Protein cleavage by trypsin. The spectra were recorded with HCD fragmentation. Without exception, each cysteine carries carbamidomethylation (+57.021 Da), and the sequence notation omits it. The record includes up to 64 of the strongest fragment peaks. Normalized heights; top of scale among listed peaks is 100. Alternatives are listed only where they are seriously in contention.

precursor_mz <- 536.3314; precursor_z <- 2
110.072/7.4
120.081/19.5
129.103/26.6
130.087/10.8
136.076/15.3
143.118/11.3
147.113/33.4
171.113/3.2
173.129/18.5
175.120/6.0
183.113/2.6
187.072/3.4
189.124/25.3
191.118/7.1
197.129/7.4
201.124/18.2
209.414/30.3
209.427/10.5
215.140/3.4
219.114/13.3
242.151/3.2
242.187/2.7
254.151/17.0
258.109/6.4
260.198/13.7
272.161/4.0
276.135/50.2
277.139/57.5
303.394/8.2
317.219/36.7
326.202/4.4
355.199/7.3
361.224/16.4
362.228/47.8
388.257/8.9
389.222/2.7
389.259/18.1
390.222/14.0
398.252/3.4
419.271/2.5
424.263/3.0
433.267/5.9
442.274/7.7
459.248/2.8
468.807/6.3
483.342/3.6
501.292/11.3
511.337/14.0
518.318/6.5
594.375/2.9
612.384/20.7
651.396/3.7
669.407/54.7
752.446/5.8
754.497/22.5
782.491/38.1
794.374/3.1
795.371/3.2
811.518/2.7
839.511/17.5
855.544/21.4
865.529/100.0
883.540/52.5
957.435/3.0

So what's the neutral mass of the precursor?
In daltons, 1070.648, from (m/z − 1.00728) × 2.

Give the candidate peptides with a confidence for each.
ARVALTGLTVA
Assignment confidence: 99%

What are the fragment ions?
171.113 -> y2-H2O+; 189.124 -> y2+; 272.161 -> y3-H2O+; 326.202 -> b7-H2O++; 398.252 -> b4+; 433.267 -> b9-H2O++; 442.274 -> b9++; 483.342 -> a5+; 511.337 -> b5+; 594.375 -> b6-H2O+; 612.384 -> b6+; 651.396 -> b7-H2O+; 669.407 -> b7+; 754.497 -> a8+; 782.491 -> b8+; 855.544 -> a9+; 865.529 -> b9-H2O+; 883.540 -> b9+